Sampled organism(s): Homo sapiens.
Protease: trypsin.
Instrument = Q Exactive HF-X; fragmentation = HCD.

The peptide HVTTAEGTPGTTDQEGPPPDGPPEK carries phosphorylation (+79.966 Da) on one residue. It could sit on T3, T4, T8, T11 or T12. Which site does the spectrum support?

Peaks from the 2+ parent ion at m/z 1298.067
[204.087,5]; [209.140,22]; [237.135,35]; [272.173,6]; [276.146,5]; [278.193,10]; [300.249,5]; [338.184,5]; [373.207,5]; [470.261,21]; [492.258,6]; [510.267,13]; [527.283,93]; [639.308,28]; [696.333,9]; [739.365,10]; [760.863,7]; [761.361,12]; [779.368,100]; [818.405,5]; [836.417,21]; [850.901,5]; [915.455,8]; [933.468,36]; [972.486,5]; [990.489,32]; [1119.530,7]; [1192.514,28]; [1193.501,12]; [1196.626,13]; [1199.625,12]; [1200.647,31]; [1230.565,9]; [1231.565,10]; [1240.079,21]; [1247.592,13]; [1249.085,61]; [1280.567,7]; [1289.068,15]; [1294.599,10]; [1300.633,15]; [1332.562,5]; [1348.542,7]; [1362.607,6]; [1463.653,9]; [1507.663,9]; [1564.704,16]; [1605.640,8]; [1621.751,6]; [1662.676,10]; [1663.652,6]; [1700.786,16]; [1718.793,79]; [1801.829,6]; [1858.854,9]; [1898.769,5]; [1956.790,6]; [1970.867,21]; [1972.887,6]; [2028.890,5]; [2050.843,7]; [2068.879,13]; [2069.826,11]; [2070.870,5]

Modification at T8 explains y16 at 1621.751 and y17 at 1718.793; modification at T11 does not. Modification at T8 explains b5 at 510.267, b6 at 639.308 and b7 at 696.333; modification at T4 does not. The ion evidence from y14 at 1463.653, y16 at 1621.751 and y17 at 1718.793 matches a modified T8 and not a modification on T12. The site is T8: HVTTAEGT(+79.97)PGTTDQEGPPPDGPPEK.

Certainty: highly likely
Annotation:
209.140 → a2
237.135 → b2
338.184 → b3
373.207 → y3
470.261 → y4
492.258 → b5-H2O
510.267 → b5
527.283 → y5
639.308 → b6
696.333 → b7
739.365 → y7
779.368 → b8-H3PO4
818.405 → y8-H2O
836.417 → y8
850.901 → y17-H2O^2+
915.455 → y9-H2O
933.468 → y9
972.486 → y10-H2O
990.489 → y10
1119.530 → y11
1230.565 → y12-NH3
1231.565 → y12-NH3 13C
1247.592 → y12
1249.085 → p-H3PO4^2+
1289.068 → p-H2O^2+
1348.542 → b13
1362.607 → y13
1463.653 → y14
1507.663 → b15-H3PO4
1564.704 → y15
1605.640 → b15
1621.751 → y16
1662.676 → b16
1700.786 → y17-H2O
1718.793 → y17
1801.829 → y18-H3PO4
1858.854 → y19-H3PO4
1970.867 → b20-H3PO4
2050.843 → b20-H2O
2068.879 → b20